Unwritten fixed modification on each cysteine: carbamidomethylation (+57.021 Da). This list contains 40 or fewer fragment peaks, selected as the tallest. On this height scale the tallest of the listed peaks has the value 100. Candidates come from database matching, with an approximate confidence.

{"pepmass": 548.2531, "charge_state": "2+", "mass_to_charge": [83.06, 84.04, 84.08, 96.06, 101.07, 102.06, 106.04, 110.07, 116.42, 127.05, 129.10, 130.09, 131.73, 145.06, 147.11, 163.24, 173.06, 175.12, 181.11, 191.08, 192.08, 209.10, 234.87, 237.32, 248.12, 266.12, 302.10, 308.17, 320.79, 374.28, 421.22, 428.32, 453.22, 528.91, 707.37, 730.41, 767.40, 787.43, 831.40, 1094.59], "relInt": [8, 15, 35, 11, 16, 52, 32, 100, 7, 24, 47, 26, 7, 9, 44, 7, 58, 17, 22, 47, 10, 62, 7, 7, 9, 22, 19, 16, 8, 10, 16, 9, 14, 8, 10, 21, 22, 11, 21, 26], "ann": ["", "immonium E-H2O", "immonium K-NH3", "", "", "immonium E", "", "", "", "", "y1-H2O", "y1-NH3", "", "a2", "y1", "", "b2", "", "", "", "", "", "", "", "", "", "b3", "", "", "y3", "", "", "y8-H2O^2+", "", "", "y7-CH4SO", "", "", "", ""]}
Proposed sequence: GDESAM(ox)DKVK, probability 99%
Chemical formula: C43H74N12O19S | Precursor error: +0.2 ppm | Matched intensity: 38% | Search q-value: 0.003 | From protein: CsbD-like protein (SRIMR7_35030, A0ABY3ZD14) | Measured neutral mass: 1094.492 Da | Order not shown by the fragments: G1-D2, S4-D7, K8-V9

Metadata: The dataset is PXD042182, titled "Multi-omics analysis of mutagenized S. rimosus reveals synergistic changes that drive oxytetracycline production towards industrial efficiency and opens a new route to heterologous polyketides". The sample originates from Streptomyces rimosus subsp. rimosus. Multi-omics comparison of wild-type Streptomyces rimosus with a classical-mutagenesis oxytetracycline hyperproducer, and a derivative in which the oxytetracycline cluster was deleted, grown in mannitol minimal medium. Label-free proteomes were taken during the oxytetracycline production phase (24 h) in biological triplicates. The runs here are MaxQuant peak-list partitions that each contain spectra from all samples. Recorded for this sample: material: cells. Proteolysis: trypsin. MS/MS acquired on Q Exactive HF. Where isotope peaks gave a fragment's charge, it was converted to its singly charged m/z.